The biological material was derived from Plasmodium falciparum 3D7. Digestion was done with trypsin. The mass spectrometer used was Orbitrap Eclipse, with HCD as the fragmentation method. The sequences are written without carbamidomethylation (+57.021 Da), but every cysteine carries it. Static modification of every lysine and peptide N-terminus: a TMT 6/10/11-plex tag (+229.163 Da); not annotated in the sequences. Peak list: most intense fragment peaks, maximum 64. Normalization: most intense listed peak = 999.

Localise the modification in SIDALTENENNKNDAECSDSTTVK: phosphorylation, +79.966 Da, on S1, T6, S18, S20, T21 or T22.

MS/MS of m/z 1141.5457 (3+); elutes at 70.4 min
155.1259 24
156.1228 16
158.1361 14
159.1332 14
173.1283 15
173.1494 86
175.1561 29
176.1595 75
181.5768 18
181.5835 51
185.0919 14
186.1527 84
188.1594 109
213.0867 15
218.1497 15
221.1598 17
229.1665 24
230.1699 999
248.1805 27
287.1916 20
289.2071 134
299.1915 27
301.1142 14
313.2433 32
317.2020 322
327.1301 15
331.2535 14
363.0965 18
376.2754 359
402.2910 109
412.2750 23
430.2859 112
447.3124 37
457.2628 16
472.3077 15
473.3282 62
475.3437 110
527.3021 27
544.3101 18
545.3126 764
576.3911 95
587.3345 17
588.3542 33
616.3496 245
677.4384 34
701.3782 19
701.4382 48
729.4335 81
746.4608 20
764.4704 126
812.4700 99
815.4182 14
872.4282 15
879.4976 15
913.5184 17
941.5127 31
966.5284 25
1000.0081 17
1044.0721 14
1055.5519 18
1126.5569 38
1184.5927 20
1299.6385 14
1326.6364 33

T6 is the modified position, so the peptide reads SIDALT[Phospho]ENENNKNDAECSDSTTVK. b1 at 317.2020, b3 at 545.3126 and b4 at 616.3496 will fit T6 but will not fit S1. The ion evidence from y7 at 966.5284 and y10 at 1326.6364 matches a modified T6 and not a modification on S18. Putting the modification on T6 matches y5 at 764.4704, y7 at 966.5284 and y10 at 1326.6364; putting it on S20 does not.

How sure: firm
Peak labels:
376.2754	y1 +K
475.3437	y2 +V
576.3911	y3 +T
677.4384	y4 +T
764.4704	y5 +S
879.4976	y6 +D
966.5284	y7 +S
1126.5569	y8 +C
1326.6364	y10 +AE
317.2020	b1 +S
430.2859	b2 +I
545.3126	b3 +D
616.3496	b4 +A
729.4335	b5 +L
746.4608	y5-H2O
412.2750	b2-H2O
527.3021	b3-H2O
812.4700	b6-H3PO4
941.5127	b7-H3PO4
1055.5519	b8-H3PO4
1184.5927	b9-H3PO4
1000.0081	b14-H3PO4²⁺
289.2071	a1
402.2910	a2
588.3542	a4
701.4382	a5
301.1142	int(NDA)
363.0965	int(CSD)
472.3077	int(NK)
587.3345	int(KND)
701.3782	int(NKND)
230.1699	tag ion